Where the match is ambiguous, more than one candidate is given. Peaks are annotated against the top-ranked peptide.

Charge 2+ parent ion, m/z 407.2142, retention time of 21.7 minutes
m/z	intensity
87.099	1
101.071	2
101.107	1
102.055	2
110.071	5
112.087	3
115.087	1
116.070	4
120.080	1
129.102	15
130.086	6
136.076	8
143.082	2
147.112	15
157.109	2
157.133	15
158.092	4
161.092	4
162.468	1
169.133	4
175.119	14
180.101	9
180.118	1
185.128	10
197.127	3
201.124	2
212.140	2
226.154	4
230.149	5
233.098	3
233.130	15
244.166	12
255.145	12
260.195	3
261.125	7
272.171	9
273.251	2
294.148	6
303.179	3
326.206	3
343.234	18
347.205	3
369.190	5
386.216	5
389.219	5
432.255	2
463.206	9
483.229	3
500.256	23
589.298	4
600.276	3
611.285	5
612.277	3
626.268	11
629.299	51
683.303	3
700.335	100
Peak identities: y1 (175.119), y2 (272.171), y3 (386.216), y4 (500.256), y5 (629.299), y6 (700.335), b2 (185.128), y1-H2O (157.109), y1-NH3 (158.092), y2-NH3 (255.145), y3-NH3 (369.190), y4-NH3 (483.229), y5-H2O (611.285), y5-NH3 (612.277), y6-NH3 (683.303), a2 (157.133), E immonium (102.055), R-NH3 immonium (112.087)
Match: IAENNPR, 0.99
Elemental formula: C33H56N12O12; Precursor error: -0.3 ppm; Explained intensity: 57%; Residues whose order the peaks leave open: none

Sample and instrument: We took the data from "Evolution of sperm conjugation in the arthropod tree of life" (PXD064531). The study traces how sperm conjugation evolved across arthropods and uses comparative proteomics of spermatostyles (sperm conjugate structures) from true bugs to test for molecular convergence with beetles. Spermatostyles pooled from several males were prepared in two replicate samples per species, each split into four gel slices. Protease for the digest: trypsin. Source instrument: Orbitrap Fusion Lumos.